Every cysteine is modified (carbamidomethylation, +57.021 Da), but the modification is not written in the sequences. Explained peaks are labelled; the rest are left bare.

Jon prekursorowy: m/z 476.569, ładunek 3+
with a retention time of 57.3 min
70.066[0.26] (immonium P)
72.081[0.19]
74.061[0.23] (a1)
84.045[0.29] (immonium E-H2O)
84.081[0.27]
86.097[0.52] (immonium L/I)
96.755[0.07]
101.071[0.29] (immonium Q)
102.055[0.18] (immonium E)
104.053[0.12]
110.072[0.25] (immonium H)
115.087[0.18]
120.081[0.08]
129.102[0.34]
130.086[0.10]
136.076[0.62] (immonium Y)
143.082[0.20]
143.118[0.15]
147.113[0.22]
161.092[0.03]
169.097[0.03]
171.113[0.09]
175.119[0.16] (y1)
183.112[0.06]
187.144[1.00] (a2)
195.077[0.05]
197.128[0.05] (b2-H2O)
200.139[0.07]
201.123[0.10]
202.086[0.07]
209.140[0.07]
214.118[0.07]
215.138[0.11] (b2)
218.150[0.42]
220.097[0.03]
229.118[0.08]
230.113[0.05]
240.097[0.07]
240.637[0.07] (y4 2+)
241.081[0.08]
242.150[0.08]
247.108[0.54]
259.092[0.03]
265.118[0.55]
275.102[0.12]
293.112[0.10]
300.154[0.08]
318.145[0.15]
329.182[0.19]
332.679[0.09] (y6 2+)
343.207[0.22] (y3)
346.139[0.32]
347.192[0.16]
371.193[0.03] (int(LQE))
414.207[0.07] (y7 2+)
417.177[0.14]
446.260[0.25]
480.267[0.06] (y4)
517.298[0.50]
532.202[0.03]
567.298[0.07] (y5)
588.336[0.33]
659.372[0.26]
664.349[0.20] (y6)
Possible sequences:
* TLQEEYPSHPAR - 99%
Modifications: none; Chemical formula: C62H94N18O21; Calculated mass: 1426.6841 Da; Share of listed intensity explained: 40%; Cleavages seen: 7 of 11; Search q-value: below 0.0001; Precursor neutral mass: 1426.685 Da; Residues whose order the peaks leave open: T1-L2, Q3-E5, P10-A11
Another precursor seems to contribute: EYAAAVEAK, charge 2, m/z 476.24; its peaks: y1 at 147.113 | y2 at 218.150 | b2 at 293.112 | y3 at 347.192 | y4 at 446.260 | y5 at 517.298 | y6 at 588.336 | y7 at 659.372

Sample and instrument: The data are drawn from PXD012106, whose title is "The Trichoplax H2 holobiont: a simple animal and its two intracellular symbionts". The sample was obtained from Trichoplax sp. H2. Experimental condition: material: whole animals. For digestion, trypsin was used. Instrument: Q Exactive; fragmentation: HCD.